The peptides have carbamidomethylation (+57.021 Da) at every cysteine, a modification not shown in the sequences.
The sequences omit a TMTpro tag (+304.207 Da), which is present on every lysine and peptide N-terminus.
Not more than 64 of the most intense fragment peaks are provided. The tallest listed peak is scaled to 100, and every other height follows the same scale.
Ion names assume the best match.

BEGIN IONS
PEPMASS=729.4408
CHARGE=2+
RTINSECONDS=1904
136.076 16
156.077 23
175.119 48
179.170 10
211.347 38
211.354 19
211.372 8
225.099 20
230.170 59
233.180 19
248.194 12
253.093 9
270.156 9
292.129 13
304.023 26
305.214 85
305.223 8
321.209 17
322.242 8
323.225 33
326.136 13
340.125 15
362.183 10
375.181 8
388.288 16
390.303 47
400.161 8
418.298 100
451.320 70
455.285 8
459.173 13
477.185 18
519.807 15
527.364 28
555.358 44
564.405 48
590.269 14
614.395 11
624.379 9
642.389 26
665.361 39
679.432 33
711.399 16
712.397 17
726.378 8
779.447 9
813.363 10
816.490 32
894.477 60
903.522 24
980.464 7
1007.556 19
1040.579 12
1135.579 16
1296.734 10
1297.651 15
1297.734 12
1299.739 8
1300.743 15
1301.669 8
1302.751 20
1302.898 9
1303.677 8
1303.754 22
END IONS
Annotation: {"451.320": "y1", "564.405": "y2", "679.432": "y3", "816.490": "y4", "903.522": "y5", "1040.579": "y6", "418.298": "b1", "555.358": "b2", "642.389": "b3", "779.447": "b4", "894.477": "b5", "1007.556": "b6", "624.379": "b3-H2O", "390.303": "a1", "527.364": "a2", "614.395": "a3", "340.125": "internal SHD", "477.185": "internal HSHD", "305.214": "tag ion"}
Peptide: LHSHDIK
Probability: 99%
Modified residues: only the fixed ones
Monoisotopic mass: 1456.8647 Da
Mass error: +1.6 ppm
Share of listed intensity explained: 48%
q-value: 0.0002
From protein: Stromal cell-derived factor 2-like 1 (Sdf2l1, D4A9Y0)
Position in protein: 52-58
Organism: Rattus norvegicus
Neutral mass: 1456.867 Da
Residues whose order the peaks leave open: none

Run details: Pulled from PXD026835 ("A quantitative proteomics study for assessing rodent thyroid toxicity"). Species: Rattus norvegicus. Protease used: trypsin. Mass spectrometer: Q Exactive HF. Fragmentation method: HCD.